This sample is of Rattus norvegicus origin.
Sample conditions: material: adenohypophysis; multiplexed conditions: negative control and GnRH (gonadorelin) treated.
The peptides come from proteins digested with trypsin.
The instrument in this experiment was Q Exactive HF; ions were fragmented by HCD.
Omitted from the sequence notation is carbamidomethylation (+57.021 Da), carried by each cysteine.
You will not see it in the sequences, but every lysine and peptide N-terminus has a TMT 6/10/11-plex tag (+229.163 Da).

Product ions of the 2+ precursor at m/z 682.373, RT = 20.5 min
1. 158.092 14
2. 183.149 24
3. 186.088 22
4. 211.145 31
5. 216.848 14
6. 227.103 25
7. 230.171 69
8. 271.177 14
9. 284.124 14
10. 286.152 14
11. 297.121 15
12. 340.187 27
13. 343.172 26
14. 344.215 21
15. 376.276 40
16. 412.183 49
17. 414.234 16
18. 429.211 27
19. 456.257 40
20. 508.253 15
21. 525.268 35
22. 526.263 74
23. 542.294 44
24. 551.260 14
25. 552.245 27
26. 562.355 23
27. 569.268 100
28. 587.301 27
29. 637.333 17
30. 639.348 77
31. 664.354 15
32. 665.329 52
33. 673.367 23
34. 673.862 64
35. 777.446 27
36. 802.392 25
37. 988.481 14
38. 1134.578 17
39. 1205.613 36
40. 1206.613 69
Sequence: NNESQWK [98%]
Mods: only the fixed ones
Elemental formula: C54[13C]8H96N14[15N]2O18
Calculated monoisotopic mass: 1362.7298 Da
Share of listed intensity explained: 26%
Bonds covered: 4 of 6
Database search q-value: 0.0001
Source protein: Ubiquitin conjugation factor E4 (Ube4b, A0A8I6GAW9)
Neutral mass: 1362.731 Da
Order not fixed by the main ion series: N2-E3, S4-Q5
Fragment assignments:
230.171 → tag ion
673.862 → prec-17^2
376.276 → y1
587.301 → b3
777.446 → y4
802.392 → b5
562.355 → y2
673.367 → prec-18^2
344.215 → b1
988.481 → b6